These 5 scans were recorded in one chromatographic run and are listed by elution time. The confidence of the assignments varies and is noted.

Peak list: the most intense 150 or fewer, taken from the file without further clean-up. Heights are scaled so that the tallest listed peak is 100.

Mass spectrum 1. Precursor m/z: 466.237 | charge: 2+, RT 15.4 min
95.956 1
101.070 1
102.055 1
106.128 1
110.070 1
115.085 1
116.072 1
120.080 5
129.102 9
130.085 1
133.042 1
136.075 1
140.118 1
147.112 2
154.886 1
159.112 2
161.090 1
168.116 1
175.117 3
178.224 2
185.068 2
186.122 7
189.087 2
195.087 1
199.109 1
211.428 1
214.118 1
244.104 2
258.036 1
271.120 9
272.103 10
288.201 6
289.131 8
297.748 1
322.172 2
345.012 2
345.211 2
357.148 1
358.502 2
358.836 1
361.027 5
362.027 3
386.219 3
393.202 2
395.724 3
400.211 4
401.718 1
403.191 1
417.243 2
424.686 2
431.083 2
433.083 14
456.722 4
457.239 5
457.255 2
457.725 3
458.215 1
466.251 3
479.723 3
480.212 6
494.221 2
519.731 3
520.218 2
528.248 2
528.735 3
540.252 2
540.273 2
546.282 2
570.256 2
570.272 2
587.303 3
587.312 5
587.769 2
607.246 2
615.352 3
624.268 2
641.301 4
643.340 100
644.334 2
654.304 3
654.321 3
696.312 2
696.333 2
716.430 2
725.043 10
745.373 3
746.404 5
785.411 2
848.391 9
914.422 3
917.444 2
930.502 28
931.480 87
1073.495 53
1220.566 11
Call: C[+57.0215]KPEELR [99%]
Cleavages seen: 6 of 6 | Neutral mass: 930.459 Da
Explained peaks: Imm-E = 102.055; a1 = 133.042; y1 = 175.117; b2-H2O = 271.120; b2-NH3 = 272.103; y2 = 288.201; b2 = 289.131; y5²⁺ = 322.172; y6²⁺ = 386.219; y3 = 417.243; y4 = 546.282; y5 = 643.340

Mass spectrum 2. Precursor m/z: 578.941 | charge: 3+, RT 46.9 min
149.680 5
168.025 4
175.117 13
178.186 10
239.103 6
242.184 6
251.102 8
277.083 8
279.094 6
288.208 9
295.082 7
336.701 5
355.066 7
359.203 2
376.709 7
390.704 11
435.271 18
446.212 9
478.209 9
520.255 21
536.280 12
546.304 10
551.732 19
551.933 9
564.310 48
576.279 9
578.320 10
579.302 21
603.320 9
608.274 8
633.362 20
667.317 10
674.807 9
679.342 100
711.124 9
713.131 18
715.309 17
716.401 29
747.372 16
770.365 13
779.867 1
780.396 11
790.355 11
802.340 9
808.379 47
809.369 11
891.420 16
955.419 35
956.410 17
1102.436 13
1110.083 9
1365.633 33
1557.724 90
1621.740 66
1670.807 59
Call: IKDYLM[+15.9949]M[+15.9949]EDEFIR [99%]
Cleavages seen: 11 of 12 | Protein: 26S proteasome regulatory subunit 4 (Rpt2, P48601) | Protein positions: 67-79 | Neutral mass: 1733.801 Da
Explained peaks: y1 = 175.117; b2 = 242.184; M[+15.9949]E internal = 277.083; y2 = 288.208; b6²⁺ = 390.704; y3 = 435.271; y7-CH4SO²⁺ = 446.212; y7²⁺ = 478.209; y4-H2O = 546.304; y8²⁺ = 551.732; y4 = 564.310; y9²⁺ = 608.274; b5 = 633.362; y5 = 679.342; b11-H2O²⁺ = 715.309; b6-CH4SO = 716.401; b6 = 780.396; y6 = 808.379; y7-CH4SO = 891.420; y7 = 955.419; y8 = 1102.436; y12-CH4SO = 1557.724; y12 = 1621.740

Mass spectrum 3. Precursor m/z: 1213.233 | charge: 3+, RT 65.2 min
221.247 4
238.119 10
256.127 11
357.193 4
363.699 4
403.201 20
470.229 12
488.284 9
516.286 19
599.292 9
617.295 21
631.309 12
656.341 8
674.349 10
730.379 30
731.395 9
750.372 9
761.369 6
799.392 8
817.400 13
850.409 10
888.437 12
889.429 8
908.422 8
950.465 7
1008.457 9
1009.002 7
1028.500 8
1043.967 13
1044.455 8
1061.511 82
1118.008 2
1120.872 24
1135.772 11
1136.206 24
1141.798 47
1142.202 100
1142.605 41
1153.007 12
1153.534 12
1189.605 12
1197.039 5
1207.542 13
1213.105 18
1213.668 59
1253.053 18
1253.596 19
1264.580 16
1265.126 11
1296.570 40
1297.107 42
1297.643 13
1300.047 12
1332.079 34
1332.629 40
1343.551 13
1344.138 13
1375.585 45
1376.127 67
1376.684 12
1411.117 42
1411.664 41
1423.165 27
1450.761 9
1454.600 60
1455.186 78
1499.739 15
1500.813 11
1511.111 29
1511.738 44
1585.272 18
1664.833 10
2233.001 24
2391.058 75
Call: VDPGTFLSASASLSAM[+15.9949]AAESGGDFYKPNSFNVGGGGR [90%]
Cleavages seen: 17 of 36 | Neutral mass: 3636.677 Da
Explained peaks: PGT-H2O internal = 238.119; PGT internal = 256.127; y5 = 403.201; b5 = 470.229; b6-H2O = 599.292; b6 = 617.295; b7 = 730.379; y14²⁺ = 750.372; b8-H2O = 799.392; b8 = 817.400; y9 = 850.409; b9 = 888.437; y18²⁺ = 908.422; y20²⁺ = 1008.457; b11-H2O = 1028.500; y21²⁺ = 1043.967; y11 = 1061.511; y23²⁺ = 1153.007; y12 = 1189.605; p-NH3³⁺ = 1207.542; y25²⁺ = 1253.053; y26-CH4SO²⁺ = 1264.580; y26²⁺ = 1296.570; y27²⁺ = 1332.079; y29²⁺ = 1411.117; y14 = 1499.739

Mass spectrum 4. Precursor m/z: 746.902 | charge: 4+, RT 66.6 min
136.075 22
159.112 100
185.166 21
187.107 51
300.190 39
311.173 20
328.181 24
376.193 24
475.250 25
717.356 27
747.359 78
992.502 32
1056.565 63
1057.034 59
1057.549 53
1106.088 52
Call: SVLVDFLVGAGIKPVSIASYNHLGNNDGK [60%]
Neutral mass: 2983.579 Da
Explained peaks: Imm-Y = 136.075; a2 = 159.112; b2 = 187.107; b3 = 300.190; y7 = 717.356; y19²⁺ = 992.502; y21²⁺ = 1056.565; y22²⁺ = 1106.088

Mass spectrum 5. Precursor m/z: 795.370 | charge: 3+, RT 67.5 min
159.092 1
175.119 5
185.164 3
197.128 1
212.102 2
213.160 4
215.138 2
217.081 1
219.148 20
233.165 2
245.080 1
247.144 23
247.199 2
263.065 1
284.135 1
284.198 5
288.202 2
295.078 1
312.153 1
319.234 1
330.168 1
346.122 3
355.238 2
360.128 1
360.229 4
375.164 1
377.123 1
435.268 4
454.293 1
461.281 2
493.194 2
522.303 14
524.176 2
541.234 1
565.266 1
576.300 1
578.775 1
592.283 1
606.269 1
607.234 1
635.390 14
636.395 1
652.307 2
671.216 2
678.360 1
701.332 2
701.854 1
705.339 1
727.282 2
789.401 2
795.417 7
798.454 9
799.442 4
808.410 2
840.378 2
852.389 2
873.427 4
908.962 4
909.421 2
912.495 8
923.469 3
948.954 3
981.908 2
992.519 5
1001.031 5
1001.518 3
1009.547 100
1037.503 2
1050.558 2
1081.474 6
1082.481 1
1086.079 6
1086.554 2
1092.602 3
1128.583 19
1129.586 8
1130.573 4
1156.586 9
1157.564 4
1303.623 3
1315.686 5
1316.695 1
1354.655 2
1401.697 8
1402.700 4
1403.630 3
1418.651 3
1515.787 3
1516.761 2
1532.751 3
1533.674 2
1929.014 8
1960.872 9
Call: VFITDEFNDM[+15.9949]M[+15.9949]PNYLSFIR [99%]
Cleavages seen: 16 of 18 | Protein: Heat shock protein 83 (Gp93, Q9VAY2) | Protein positions: 415-433 | Neutral mass: 2383.088 Da
Explained peaks: y1 = 175.119; IT-H2O internal = 197.128; PN internal = 212.102; IT internal = 215.138; TD internal = 217.081; a2 = 219.148; b2 = 247.144; y2 = 288.202; M[+15.9949]M[+15.9949] internal = 295.078; ITD-H2O internal = 312.153; ITD internal = 330.168; TDE internal = 346.122; b3 = 360.229; PNY internal = 375.164; y3 = 435.268; b4 = 461.281; TDEF internal = 493.194; y4 = 522.303; b5 = 576.300; y5 = 635.390; y5 isotope = 636.395; y10²⁺ = 652.307; b6 = 705.339; y6 = 798.454; y13²⁺ = 840.378; y7 = 912.495; y8-NH3 = 992.519; y8 = 1009.547; b9 = 1081.474; b9 isotope = 1082.481; y9 = 1156.586; y10 = 1303.623; y11-CH4SO = 1354.655; y11 = 1418.651; y16-CH4SO = 1960.872

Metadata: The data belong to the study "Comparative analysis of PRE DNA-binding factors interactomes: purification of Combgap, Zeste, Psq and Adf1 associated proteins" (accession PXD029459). In terms of species, the sample is from Drosophila melanogaster. The sample: strain: S2 cells; material: nuclear extract; extract: immunoprecipitation eluate. The digesting enzyme was trypsin. Instrument | Orbitrap Fusion Lumos.